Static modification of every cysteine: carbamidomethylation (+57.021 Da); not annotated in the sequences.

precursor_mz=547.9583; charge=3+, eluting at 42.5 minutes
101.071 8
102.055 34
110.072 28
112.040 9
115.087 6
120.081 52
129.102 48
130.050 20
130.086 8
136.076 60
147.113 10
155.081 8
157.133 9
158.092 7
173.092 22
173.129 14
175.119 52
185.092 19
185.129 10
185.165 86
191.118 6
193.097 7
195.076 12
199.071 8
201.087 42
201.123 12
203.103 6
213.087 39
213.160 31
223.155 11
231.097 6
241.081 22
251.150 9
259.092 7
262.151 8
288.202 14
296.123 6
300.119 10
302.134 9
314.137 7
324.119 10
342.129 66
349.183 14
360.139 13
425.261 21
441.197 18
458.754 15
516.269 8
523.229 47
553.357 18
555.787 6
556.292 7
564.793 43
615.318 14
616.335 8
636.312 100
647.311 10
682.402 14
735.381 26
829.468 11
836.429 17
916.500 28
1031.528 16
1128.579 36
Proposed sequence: VLAETPDSFEKHIR
Chance of being right: 99%
Could also be: none
Precursor mass error: +0.5 ppm
Precursor neutral mass: 1640.853 Da
Residues whose order the peaks leave open: V1-L2, A3-E4
Ion assignments:
185.165	a2
175.119	y1
120.081	imm(F)
564.793	y9++
1128.579	y9
102.055	imm(E)
213.160	b2
110.072	imm(H)
916.500	y7
425.261	y3
553.357	y4
1031.528	y8
458.754	y7++
288.202	y2
615.318	y10++
682.402	y5
829.468	y6
300.119	internal PDS
302.134	internal AET
516.269	y8++
158.092	y1-NH3
556.292	y9-H2O++ M+1
314.137	internal TPD
555.787	y9-H2O++
296.123	internal TPD-H2O

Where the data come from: The sample analysed here came from Homo sapiens. Recorded for this sample: material: peripheral blood mononuclear cells; treatment: inflammatory stimulation; extract: nuclear proteins; method: Q Exactive LC-MS/MS. The digesting enzyme was trypsin. Fragmented by HCD.